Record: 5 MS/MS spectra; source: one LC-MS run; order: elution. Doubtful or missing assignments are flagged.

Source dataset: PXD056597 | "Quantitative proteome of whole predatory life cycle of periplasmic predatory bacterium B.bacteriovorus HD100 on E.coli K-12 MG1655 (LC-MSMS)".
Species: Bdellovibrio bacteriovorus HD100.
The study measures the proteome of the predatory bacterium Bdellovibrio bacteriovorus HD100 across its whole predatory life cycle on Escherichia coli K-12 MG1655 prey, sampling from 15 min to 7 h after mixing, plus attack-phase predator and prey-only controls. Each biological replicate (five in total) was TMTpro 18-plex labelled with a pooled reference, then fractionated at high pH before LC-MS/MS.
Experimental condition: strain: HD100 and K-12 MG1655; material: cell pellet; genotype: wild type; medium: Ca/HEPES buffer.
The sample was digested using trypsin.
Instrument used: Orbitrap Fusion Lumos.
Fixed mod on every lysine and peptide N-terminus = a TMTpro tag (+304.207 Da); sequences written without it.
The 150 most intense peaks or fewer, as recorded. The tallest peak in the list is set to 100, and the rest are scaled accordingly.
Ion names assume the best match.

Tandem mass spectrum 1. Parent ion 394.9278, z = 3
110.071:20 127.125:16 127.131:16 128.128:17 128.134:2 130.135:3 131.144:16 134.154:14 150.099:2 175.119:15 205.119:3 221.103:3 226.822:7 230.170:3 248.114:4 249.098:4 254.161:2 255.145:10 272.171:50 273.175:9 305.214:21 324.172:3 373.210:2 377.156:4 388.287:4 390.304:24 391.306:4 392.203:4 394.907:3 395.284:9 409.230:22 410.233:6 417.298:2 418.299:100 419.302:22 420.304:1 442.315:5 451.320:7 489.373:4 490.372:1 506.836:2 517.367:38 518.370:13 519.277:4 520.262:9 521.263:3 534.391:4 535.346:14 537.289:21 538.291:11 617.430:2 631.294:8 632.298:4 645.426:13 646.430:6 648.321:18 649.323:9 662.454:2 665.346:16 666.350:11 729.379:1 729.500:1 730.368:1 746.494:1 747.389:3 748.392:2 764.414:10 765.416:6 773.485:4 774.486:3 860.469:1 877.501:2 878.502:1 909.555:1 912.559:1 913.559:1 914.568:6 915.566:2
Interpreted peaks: none
First choice: unknown
Some peaks fit a peptide that may have been co-isolated: LVQQHPR (3+, m/z 394.57): 175.119 -> y1, 272.171 -> y2, 409.230 -> y3, 517.367 -> b2, 537.289 -> y4, 645.426 -> b3, 665.346 -> y5, 764.414 -> y6, 773.485 -> b4

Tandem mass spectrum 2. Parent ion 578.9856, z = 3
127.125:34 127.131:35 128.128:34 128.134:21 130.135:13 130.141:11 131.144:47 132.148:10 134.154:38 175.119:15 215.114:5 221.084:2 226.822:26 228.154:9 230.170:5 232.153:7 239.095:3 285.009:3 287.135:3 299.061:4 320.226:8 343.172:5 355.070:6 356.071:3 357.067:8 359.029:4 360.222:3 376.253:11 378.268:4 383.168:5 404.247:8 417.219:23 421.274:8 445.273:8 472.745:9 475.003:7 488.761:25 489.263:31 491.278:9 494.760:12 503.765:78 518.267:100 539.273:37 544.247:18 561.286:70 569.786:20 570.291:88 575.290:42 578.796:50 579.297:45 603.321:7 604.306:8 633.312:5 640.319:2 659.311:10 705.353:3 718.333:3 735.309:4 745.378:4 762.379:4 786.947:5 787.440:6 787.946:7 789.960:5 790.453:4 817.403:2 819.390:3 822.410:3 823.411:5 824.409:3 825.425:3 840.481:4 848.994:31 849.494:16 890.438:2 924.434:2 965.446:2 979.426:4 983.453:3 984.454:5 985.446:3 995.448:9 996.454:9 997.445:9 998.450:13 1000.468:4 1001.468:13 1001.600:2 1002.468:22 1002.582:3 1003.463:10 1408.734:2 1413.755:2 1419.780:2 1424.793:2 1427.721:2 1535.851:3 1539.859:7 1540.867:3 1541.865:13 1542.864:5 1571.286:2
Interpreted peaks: none
First choice: unidentified

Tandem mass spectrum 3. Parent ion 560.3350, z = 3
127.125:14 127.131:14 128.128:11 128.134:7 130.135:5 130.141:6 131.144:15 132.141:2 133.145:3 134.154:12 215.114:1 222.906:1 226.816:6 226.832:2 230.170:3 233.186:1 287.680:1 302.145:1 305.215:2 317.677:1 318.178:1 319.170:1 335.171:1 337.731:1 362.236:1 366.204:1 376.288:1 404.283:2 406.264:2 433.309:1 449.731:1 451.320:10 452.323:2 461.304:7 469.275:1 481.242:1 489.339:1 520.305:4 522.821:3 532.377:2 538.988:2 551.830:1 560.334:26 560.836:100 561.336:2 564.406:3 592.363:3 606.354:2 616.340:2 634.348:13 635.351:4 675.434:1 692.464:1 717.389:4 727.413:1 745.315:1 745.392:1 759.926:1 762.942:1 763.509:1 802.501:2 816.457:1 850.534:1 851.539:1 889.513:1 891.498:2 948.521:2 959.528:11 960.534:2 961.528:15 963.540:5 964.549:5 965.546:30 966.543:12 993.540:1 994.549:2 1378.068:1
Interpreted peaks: none
First choice: unidentified
Some peaks fit a peptide that may have been co-isolated: VTSPISGR (2+, m/z 560.84): 319.170 -> y3, 592.363 -> b3, 616.340 -> y6, 717.389 -> y7, 802.501 -> b5

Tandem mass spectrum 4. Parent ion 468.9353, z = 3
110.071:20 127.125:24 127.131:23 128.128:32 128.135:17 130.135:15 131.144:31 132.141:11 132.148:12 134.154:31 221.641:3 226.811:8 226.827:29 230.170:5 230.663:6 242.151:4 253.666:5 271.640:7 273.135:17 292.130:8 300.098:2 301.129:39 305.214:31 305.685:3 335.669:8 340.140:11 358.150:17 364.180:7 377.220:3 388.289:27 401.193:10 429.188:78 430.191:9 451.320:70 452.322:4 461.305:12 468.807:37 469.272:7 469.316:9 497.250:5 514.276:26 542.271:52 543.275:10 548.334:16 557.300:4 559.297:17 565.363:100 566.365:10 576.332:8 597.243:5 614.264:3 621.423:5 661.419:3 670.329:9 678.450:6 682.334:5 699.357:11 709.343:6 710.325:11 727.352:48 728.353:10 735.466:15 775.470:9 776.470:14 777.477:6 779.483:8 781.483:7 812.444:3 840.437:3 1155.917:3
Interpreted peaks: none
First choice: not identified

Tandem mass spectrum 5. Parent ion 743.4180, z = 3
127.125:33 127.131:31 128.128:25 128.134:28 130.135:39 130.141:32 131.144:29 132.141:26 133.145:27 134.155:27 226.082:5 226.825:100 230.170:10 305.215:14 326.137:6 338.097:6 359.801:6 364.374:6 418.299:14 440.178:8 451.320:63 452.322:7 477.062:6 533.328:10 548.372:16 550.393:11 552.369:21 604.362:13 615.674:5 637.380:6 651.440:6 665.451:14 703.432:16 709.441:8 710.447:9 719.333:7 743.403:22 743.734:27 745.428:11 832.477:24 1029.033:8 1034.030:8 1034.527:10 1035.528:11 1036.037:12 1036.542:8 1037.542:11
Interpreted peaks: 451.320 -> y1, 552.369 -> y2, 665.451 -> y3, 418.299 -> b1, 533.328 -> b2, 604.362 -> b3, 703.432 -> b4, 832.477 -> b5, 305.215 -> cleaved tag, 127.125 -> reporter ion, 127.131 -> reporter ion, 128.128 -> reporter ion, 128.134 -> reporter ion, 130.135 -> reporter ion, 130.141 -> reporter ion, 131.144 -> reporter ion, 132.141 -> reporter ion, 133.145 -> reporter ion, 134.155 -> reporter ion, 452.322 -> y1 iso1
First choice: LDAVEFDNLNQLTK - 0.98